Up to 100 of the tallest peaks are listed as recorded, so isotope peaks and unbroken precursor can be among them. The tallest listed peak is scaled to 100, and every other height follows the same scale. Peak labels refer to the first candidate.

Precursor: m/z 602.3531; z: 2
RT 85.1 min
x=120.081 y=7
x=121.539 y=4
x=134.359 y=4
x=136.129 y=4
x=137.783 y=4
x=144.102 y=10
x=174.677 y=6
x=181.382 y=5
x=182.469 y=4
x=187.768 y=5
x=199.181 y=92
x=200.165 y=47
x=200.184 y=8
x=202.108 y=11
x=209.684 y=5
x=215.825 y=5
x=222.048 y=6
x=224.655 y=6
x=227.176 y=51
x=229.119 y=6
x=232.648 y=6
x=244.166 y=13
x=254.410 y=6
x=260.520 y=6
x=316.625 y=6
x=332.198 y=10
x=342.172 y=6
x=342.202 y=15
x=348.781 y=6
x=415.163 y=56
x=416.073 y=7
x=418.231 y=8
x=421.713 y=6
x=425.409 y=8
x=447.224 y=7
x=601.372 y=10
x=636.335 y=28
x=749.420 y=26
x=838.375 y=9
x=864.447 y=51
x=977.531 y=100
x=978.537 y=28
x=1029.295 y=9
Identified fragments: 244.166 -> y2 +PK; 418.231 -> y4 +SS; 636.335 -> y6 +FA; 749.420 -> y7 +L; 864.447 -> y8 +D; 977.531 -> y9 +L; 227.176 -> b2 +IL; 199.181 -> a2; 229.119 -> int(LD); 332.198 -> int(LFA); 342.202 -> int(LLD); 447.224 -> int(DLFA); 120.081 -> imm(F); 200.184 -> a2 M+1; 978.537 -> y9 M+1
Proposed sequence: ILLDLFASSPK, 99%
Mods: none | Molecular formula: C57H94N12O16 | Calculated mass: 1202.6911 Da | Explained intensity: 63% | Backbone bonds with an ion: 6 of 10 | Protein match: Dolichol monophosphate mannose synthase (THSYN_19465, A0A2K8UBE7) | Location: 185-195 | Organism: Candidatus Thiodictyon | Precursor neutral mass: 1202.692 Da | Stretches of unproven order: F6-A7, P10-K11

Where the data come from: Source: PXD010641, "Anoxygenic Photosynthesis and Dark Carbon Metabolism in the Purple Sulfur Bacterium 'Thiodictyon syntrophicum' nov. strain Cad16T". The analysed material came from Candidatus Thiodictyon syntrophicum str. Cad16. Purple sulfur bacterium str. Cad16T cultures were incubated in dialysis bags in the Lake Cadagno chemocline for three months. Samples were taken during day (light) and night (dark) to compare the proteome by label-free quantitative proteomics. Sample details: strain: Cad16T; genome: GCA_002813775.1; material: cells from in situ dialysis bag culture; medium: autotrophic Pfennig's medium II; setting: Lake Cadagno chemocline, in situ. Protein digestion was performed with trypsin. Which instrument and fragmentation? Q Exactive and HCD.